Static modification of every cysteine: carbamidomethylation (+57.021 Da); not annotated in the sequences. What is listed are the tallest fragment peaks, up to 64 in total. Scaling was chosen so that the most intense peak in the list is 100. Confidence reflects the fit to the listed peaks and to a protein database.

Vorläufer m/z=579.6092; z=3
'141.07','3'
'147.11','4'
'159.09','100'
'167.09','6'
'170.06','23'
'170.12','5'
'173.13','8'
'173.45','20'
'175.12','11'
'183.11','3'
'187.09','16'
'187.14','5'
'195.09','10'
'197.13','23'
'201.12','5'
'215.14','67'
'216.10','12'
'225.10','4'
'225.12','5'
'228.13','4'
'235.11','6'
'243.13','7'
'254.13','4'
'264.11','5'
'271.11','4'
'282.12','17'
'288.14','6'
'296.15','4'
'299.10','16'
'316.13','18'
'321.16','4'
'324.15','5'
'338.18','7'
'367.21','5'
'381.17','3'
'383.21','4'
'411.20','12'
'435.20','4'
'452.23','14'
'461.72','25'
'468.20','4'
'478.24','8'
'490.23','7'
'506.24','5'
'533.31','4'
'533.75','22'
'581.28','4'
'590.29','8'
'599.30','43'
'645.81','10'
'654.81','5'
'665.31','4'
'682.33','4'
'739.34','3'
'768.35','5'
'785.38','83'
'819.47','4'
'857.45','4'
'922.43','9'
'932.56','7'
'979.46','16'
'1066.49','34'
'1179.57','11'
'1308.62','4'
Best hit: ELWEISGHWFNYR
Confidence: 99%
Modified residues: none
Elemental formula: C83H109N21O21
Monoisotopic mass: 1735.8107 Da
Explained intensity: 76%
Bond coverage: 11 of 12
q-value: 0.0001
Taxon: Fusobacterium nucleatum
Stretches of unproven order: E1-L2
Peaks accounted for:
159.09 → W immonium
785.38 → y5
215.14 → a2
599.30 → y4
1066.49 → y8
461.72 → y6++
533.75 → y8++
316.13 → int WE
282.12 → int SGH
979.46 → y7
452.23 → y3
411.20 → b3-H2O
175.12 → y1
1179.57 → y9
645.81 → y10-H2O++
195.09 → int GH
922.43 → y6
590.29 → y9++
173.13 → int IS-CO
243.13 → b2
338.18 → y2
490.23 → y7++
288.14 → int WE-CO
167.09 → int GH-CO
264.11 → int SGH-H2O
225.12 → b2-H2O
201.12 → int IS
768.35 → y5-NH3
654.81 → y10++
324.15 → int HW
468.20 → int SGHW
296.15 → int HW-CO
435.20 → y3-NH3
321.16 → y2-NH3
1308.62 → y10
581.28 → y9-H2O++
739.34 → y11-NH3++
183.11 → int IS-H2O
381.17 → int GHW

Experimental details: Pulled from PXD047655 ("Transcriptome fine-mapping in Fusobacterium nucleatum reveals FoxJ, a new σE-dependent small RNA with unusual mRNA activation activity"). Origin (species): Fusobacterium nucleatum subsp. nucleatum ATCC 23726. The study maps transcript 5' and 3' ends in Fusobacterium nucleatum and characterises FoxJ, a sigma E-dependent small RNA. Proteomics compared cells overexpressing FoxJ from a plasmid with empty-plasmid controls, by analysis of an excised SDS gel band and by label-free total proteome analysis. The sample: strain: ATCC 23726; material: cells; genome: NZ_CP028109.1. Protease for the digest: trypsin. Acquisition: HCD on Orbitrap Fusion.